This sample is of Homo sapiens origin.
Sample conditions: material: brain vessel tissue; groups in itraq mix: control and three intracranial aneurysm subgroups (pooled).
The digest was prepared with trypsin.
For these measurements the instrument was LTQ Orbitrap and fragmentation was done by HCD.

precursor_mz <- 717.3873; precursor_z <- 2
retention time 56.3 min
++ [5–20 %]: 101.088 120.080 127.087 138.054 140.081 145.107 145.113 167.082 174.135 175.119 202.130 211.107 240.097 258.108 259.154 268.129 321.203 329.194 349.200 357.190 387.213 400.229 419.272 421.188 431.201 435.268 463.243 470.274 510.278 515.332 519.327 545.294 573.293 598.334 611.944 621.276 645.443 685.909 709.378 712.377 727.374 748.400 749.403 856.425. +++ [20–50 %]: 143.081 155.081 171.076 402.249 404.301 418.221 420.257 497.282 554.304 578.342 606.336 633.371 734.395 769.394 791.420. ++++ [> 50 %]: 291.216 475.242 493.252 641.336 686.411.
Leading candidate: (+144.10)-NQWIDNVEK(+144.10)
Probability: 99%
PTMs: an iTRAQ 4-plex tag on the N-terminus and an iTRAQ 4-plex tag on K9 | Precursor mass error: +3.2 ppm | Share of listed intensity explained: 19% | Protein match: Vinculin (VCL, P18206) | Location: 700-708 | Protein's organism: Homo sapiens | Observed mass: 1432.760 Da | Residues whose order the peaks leave open: none
Assignments: 291.216: y1, 402.249: y2-H2O, 633.371: y4, 420.257: y2, 387.213: b2, 519.327: y3, 259.154: b1, 573.293: b3, 748.400: y5, 545.294: a3